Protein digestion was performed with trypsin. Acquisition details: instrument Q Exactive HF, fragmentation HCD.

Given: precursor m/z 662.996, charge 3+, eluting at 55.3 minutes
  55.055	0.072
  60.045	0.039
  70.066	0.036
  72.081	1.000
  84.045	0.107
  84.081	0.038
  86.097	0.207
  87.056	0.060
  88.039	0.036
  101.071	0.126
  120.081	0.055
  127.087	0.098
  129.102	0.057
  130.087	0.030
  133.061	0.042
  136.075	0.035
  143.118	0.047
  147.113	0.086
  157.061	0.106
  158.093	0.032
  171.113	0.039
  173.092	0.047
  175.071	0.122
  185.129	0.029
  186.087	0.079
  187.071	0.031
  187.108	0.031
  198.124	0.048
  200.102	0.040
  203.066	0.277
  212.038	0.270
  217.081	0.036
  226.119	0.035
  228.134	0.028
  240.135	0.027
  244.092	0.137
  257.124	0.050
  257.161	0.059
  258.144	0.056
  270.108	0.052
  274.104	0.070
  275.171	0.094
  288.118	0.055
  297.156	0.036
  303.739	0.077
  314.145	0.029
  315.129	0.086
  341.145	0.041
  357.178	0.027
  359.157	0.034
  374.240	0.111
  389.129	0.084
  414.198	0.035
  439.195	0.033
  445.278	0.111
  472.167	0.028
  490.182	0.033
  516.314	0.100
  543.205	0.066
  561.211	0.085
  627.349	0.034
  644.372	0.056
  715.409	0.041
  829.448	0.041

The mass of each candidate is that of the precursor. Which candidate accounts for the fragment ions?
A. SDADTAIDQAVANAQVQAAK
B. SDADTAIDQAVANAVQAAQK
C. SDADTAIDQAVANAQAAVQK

C fits best.

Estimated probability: 99%
Fragment ions: 147.113 = y1 +K; 275.171 = y2 +Q; 374.240 = y3 +V; 445.278 = y4 +A; 516.314 = y5 +A; 644.372 = y6 +Q; 715.409 = y7 +A; 829.448 = y8 +N; 203.066 = b2 +SD; 274.104 = b3 +A; 389.129 = b4 +D; 490.182 = b5 +T; 561.211 = b6 +A; 129.102 = y1-H2O; 130.087 = y1-NH3; 257.161 = y2-H2O; 258.144 = y2-NH3; 627.349 = y6-NH3; 472.167 = b5-H2O; 543.205 = b6-H2O; 60.045 = a1; 175.071 = a2; 143.118 = AV-CO internal; 158.093 = AN-CO internal; 171.113 = AV internal; 173.092 = TA internal; 185.129 = AI internal; 186.087 = AN internal; 187.071 = DA internal; 200.102 = QA internal; 217.081 = DT internal; 228.134 = VQ internal; 244.092 = DQ internal; 257.124 = ANA internal; 270.108 = ADT-H2O internal; 288.118 = ADT internal; 314.145 = NAQ internal; 315.129 = DQA internal; 357.178 = IDQ internal; 359.157 = ADTA internal; 414.198 = DQAV internal; 72.081 = immonium V; 84.045 = immonium Q-NH3; 84.081 = immonium K-NH3; 86.097 = immonium L/I; 87.056 = immonium N; 88.039 = immonium D; 101.071 = immonium Q